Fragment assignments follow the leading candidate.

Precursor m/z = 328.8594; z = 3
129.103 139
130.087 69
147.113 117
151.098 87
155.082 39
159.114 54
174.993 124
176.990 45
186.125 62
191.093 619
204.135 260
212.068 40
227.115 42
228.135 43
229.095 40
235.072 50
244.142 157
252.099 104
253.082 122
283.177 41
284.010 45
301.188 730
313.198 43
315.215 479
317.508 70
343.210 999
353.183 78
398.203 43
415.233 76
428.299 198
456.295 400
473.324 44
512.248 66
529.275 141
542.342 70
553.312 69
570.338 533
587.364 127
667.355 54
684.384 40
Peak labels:
147.113 y1 +K
204.135 y2 +G
301.188 y3 +P
151.098 y3²⁺
415.233 y4 +N
529.275 y5 +N
244.142 b2 +RS
343.210 b3 +V
456.295 b4 +L
570.338 b5 +N
684.384 b6 +N
129.103 y1-H2O
130.087 y1-NH3
186.125 y2-H2O
283.177 y3-H2O
398.203 y4-NH3
512.248 y5-NH3
227.115 b2-NH3
553.312 b5-NH3
667.355 b6-NH3
315.215 a3
428.299 a4
542.342 a5
155.082 internal PG
228.135 internal LN
229.095 internal NN
Leading candidate: RSVLNNPGK [0.99]
Mods: none
Chemical formula: C41H73N15O13
Calculated mass: 983.5512 Da
Precursor error: +5.2 ppm
Intensity explained: 76%
Backbone bonds with an ion: 7 of 8
From protein: Voltage-dependent L-type calcium channel subunit beta-3 (CACNB3, P54284)
Residues: 226-234
Organism: Homo sapiens
Measured neutral mass: 983.556 Da

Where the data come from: The specimen is from Homo sapiens. Cleavage enzyme: trypsin. The method of fragmentation was HCD.